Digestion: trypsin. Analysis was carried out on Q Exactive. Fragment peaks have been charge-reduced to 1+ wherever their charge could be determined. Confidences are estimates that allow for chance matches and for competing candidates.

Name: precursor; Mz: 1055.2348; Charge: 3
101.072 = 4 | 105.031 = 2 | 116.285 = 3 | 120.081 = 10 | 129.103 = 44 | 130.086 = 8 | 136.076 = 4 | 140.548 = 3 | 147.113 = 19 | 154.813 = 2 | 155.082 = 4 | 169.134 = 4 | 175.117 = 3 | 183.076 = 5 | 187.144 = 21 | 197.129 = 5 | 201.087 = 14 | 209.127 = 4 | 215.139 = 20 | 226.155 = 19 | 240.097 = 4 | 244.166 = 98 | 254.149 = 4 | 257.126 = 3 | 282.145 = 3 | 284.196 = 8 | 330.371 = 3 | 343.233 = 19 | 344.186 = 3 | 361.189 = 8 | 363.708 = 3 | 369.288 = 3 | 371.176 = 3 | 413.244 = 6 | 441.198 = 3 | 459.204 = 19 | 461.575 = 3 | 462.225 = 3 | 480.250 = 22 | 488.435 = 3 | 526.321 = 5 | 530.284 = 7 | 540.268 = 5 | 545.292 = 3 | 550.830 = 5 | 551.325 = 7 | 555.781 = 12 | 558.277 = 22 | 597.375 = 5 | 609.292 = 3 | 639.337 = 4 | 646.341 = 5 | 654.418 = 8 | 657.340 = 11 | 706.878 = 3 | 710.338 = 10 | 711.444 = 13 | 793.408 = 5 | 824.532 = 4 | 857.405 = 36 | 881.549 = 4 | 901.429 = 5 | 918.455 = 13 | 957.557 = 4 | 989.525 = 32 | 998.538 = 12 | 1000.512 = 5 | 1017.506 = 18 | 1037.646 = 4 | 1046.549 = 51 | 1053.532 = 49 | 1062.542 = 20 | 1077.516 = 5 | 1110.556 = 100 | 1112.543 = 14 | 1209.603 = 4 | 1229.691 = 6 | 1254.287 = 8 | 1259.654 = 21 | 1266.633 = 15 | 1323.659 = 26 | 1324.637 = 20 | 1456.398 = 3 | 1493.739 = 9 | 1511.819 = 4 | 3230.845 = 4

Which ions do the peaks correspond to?
147.113 y1+
480.250 y4+
609.292 y5+
710.338 y6+
857.405 y7+
1053.532 y9+
1110.556 y10+
555.781 y10++
1209.603 y11+
1266.633 y12+
1323.659 y13+
1493.739 y15+
215.139 b2+
344.186 b3+
459.204 b4+
558.277 b5+
657.340 b6+
918.455 b8+
1017.506 b9+
129.103 y1-H2O+
130.086 y1-NH3+
545.292 y5-CH4SO+
646.341 y6-CH4SO+
793.408 y7-CH4SO+
1046.549 y10-CH4SO+
1259.654 y13-CH4SO+
197.129 b2-H2O+
441.198 b4-H2O+
540.268 b5-H2O+
639.337 b6-H2O+
901.429 b8-NH3+
1000.512 b9-NH3+
187.144 a2+
530.284 a5+
989.525 a9+
155.082 int. GP
226.155 int. KP
254.149 int. VGP
284.196 int. LLG
361.189 int. VNF
526.321 int. PTTLL
120.081 Imm-F

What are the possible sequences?
1. TLEDVVNFVKPTTLLGLGGVGPVFTESM[Oxidation]VK, probability 0.99

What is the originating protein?
Malic enzyme (Tb11.02.3120, Q385M4), residues 368 to 397.

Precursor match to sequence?
The error is -1.9 ppm, given a calculated m/z of 1055.2368.

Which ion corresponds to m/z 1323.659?
Assignment for m/z 1323.659: y13+, i.e. the last 13 residues (GGVGPVFTESMVK), charge 1+.